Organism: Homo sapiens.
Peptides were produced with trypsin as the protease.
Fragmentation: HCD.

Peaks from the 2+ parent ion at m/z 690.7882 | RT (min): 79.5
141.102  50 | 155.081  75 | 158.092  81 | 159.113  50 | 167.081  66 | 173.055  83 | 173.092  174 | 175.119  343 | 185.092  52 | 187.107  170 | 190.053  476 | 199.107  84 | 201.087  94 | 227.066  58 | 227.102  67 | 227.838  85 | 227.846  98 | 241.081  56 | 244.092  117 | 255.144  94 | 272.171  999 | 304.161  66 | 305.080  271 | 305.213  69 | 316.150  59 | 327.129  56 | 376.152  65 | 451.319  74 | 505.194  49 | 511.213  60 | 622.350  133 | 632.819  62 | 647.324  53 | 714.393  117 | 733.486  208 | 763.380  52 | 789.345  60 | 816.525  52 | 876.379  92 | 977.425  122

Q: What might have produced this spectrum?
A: {"[Acetyl]-M[Oxidation]DVTSSSGGGGDPR": 0.99}

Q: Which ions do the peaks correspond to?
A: y2 = 272.17, b1 = 190.05, y1 = 175.12, b2 = 305.08, y11 = 977.43, y2-NH3 = 255.14, y10 = 876.38, int(GD) = 173.06, y1-NH3 = 158.09, a3 = 376.15, y9 = 789.35, int(DVT) = 316.15, b2-CH4SO = 241.08, int(GGDP) = 327.13, b4 = 505.19

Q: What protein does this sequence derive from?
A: C-Maf-inducing protein (CMIP, Q8IY22), residues 1 to 14.

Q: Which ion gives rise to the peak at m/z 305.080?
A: For m/z 305.080, the assignment is b2: the first 2 residues (MD), charge 1+.

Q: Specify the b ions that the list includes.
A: b1, b2 and b4.